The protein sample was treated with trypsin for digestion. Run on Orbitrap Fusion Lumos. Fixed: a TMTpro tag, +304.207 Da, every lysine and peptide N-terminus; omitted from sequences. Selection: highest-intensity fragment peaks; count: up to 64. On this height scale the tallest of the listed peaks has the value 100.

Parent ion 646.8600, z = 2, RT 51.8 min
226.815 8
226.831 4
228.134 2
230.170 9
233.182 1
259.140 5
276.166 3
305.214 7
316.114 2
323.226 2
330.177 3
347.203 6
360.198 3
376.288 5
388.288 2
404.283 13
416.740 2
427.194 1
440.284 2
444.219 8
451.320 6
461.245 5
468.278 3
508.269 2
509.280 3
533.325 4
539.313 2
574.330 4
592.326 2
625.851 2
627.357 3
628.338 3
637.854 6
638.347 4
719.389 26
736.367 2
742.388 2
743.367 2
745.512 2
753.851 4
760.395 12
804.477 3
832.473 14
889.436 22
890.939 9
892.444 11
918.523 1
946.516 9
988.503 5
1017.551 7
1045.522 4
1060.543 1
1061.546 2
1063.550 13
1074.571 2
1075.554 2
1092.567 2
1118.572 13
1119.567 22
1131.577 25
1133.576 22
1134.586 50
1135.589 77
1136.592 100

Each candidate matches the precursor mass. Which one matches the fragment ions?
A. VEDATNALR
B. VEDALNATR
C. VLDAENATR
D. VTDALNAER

Chosen: B (VEDALNATR).

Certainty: 99%
Fragment matches: y(2)-NH3 259.140 | y(2) 276.166 | whole tag 305.214 | int(EDA) 316.114 | y(3)-NH3 330.177 | y(3) 347.203 | a(1) 376.288 | b(1) 404.283 | y(4)-NH3 444.219 | y(4) 461.245 | b(2) 533.325 | y(5) 574.330 | y(6)-H2O 627.357 | y(6)-NH3 628.338 | precursor-H2O 2+ 637.854 | precursor-NH3 2+ 638.347 | b(4) 719.389 | y(7)-H2O 742.388 | y(7)-NH3 743.367 | y(7) 760.395 | a(5) 804.477 | b(5) 832.473 | y(8) 889.436 | a(6) 918.523 | b(6) 946.516 | b(7) 1017.551